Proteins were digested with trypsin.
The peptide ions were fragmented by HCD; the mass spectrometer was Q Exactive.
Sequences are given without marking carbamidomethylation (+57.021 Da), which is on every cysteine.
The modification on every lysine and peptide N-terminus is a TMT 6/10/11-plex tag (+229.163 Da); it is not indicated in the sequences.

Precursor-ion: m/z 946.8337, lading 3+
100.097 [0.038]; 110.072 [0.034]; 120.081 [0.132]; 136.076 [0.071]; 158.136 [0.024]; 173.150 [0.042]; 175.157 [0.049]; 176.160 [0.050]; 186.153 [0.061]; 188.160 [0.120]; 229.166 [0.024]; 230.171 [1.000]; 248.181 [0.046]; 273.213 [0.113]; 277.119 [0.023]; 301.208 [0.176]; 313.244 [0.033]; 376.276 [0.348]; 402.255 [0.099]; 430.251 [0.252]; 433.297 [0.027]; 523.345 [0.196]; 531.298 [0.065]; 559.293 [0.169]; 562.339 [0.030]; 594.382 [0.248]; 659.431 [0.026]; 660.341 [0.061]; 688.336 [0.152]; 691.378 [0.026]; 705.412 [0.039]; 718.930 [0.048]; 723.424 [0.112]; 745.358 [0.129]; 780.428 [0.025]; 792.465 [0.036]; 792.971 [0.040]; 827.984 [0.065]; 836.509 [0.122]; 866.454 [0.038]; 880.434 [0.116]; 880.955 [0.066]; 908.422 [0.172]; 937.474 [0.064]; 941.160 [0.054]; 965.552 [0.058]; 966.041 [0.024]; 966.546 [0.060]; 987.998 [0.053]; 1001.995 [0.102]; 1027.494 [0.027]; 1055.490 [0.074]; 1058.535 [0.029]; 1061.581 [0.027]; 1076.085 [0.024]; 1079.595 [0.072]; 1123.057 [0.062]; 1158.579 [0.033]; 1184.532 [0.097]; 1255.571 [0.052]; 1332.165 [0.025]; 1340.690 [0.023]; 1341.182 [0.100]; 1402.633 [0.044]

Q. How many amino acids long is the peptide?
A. 18 residues long.

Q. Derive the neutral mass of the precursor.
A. By the relation M = (m/z − 1.00728) × 3, M is 2837.479 Da.

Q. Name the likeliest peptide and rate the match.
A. {"AEEEGYFEAFKNELEAFK": "99%"}

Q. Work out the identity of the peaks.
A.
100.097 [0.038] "unassigned"; 110.072 [0.034] "unassigned"; 120.081 [0.132] "F immonium"; 136.076 [0.071] "Y immonium"; 158.136 [0.024] "unassigned"; 173.150 [0.042] "unassigned"; 175.157 [0.049] "unassigned"; 176.160 [0.050] "unassigned"; 186.153 [0.061] "unassigned"; 188.160 [0.120] "unassigned"; 229.166 [0.024] "unassigned"; 230.171 [1.000] "tag ion"; 248.181 [0.046] "unassigned"; 273.213 [0.113] "a1"; 277.119 [0.023] "FE internal"; 301.208 [0.176] "b1"; 313.244 [0.033] "unassigned"; 376.276 [0.348] "y1"; 402.255 [0.099] "a2"; 430.251 [0.252] "b2"; 433.297 [0.027] "unassigned"; 523.345 [0.196] "y2"; 531.298 [0.065] "a3"; 559.293 [0.169] "b3"; 562.339 [0.030] "unassigned"; 594.382 [0.248] "y3"; 659.431 [0.026] "unassigned"; 660.341 [0.061] "a4"; 688.336 [0.152] "b4"; 691.378 [0.026] "unassigned"; 705.412 [0.039] "y4-H2O"; 718.930 [0.048] "y8 2+"; 723.424 [0.112] "y4"; 745.358 [0.129] "b5"; 780.428 [0.025] "unassigned"; 792.465 [0.036] "y9 2+"; 792.971 [0.040] "y9 2+ isotope"; 827.984 [0.065] "y10 2+"; 836.509 [0.122] "y5"; 866.454 [0.038] "unassigned"; 880.434 [0.116] "unassigned"; 880.955 [0.066] "unassigned"; 908.422 [0.172] "b6"; 937.474 [0.064] "b12 2+"; 941.160 [0.054] "precursor-NH3 3+"; 965.552 [0.058] "y6"; 966.041 [0.024] "y12 2+"; 966.546 [0.060] "unassigned"; 987.998 [0.053] "unassigned"; 1001.995 [0.102] "b13 2+"; 1027.494 [0.027] "a7"; 1055.490 [0.074] "b7"; 1058.535 [0.029] "b14 2+"; 1061.581 [0.027] "y7-H2O"; 1076.085 [0.024] "y14 2+"; 1079.595 [0.072] "y7"; 1123.057 [0.062] "b15 2+"; 1158.579 [0.033] "b16 2+"; 1184.532 [0.097] "b8"; 1255.571 [0.052] "b9"; 1332.165 [0.025] "unassigned"; 1340.690 [0.023] "unassigned"; 1341.182 [0.100] "unassigned"; 1402.633 [0.044] "b10"

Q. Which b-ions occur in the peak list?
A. b1, b2, b3, b4, b5, b6, b7, b8, b9, b10, b12, b13, b14, b15 and b16.